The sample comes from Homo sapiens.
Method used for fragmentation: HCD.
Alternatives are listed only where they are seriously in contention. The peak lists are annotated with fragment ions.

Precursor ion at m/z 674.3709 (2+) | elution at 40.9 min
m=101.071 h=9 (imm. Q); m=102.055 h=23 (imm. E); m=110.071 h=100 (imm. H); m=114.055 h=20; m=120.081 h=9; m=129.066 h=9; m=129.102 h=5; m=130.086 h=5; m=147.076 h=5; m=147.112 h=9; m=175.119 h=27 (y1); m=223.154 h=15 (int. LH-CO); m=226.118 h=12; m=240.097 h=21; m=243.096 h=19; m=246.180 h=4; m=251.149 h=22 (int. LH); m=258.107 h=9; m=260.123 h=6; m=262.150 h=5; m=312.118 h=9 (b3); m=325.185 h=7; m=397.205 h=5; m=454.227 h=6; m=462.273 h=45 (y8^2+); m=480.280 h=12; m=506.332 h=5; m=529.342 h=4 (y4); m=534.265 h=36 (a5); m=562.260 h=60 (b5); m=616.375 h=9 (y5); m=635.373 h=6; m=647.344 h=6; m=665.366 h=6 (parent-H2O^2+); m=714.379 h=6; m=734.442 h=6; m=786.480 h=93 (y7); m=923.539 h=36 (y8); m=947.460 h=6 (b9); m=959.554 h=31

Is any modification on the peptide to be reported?
Yes (cyclisation to pyroglutamate on the N-terminus).

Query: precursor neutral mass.
A neutral mass of 1346.727 Da follows from (m/z − 1.00728) × 2.

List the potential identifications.
#1 [Gln->pyro-Glu]-QEALHLGSQLLR: near certain

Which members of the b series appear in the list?
b3, b5 and b9.

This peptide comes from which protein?
26S proteasome non-ATPase regulatory subunit 11 (PSMD11, O00231), residues 144 to 155.